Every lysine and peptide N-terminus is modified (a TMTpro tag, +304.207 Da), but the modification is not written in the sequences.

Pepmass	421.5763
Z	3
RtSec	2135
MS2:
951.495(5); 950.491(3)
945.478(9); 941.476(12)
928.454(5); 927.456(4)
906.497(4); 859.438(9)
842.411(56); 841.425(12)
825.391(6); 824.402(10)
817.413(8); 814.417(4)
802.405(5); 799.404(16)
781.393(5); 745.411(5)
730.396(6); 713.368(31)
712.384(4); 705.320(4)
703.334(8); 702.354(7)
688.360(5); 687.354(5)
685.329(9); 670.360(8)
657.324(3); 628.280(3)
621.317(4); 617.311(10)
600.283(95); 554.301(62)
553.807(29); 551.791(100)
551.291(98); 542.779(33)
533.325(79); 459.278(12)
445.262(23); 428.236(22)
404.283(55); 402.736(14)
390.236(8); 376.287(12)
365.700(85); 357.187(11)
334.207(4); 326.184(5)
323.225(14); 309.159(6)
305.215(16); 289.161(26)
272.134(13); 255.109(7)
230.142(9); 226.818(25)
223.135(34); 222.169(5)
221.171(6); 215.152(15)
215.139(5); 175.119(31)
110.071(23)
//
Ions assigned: {"175.12": "y1 +R", "289.16": "y2 +N", "445.26": "y3 +R", "223.14": "y3^2", "617.31": "y5 +GD", "309.16": "y5^2", "730.40": "y6 +I", "365.70": "y6^2", "859.44": "y7 +E", "404.28": "b1 +V", "533.33": "b2 +E", "272.13": "y2-NH3", "428.24": "y3-NH3", "600.28": "y5-NH3", "712.38": "y6-H2O", "713.37": "y6-NH3", "357.19": "y6-NH3^2", "841.43": "y7-H2O", "842.41": "y7-NH3", "376.29": "a1", "305.22": "cleaved tag"}
First choice: VEIGDRNR
How sure: 99%
Runners-up: none close
Molecular formula: C46[13C]7H92N16[15N]2O17 | Theoretical neutral mass: 1261.7063 Da | Error: +0.6 ppm | Cleavages seen: 6 of 7 | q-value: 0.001 | Observed mass: 1261.707 Da | Residues whose order the peaks leave open: G4-D5

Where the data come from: Proteins were proteolysed with trypsin. MS/MS acquired on Orbitrap Fusion Lumos.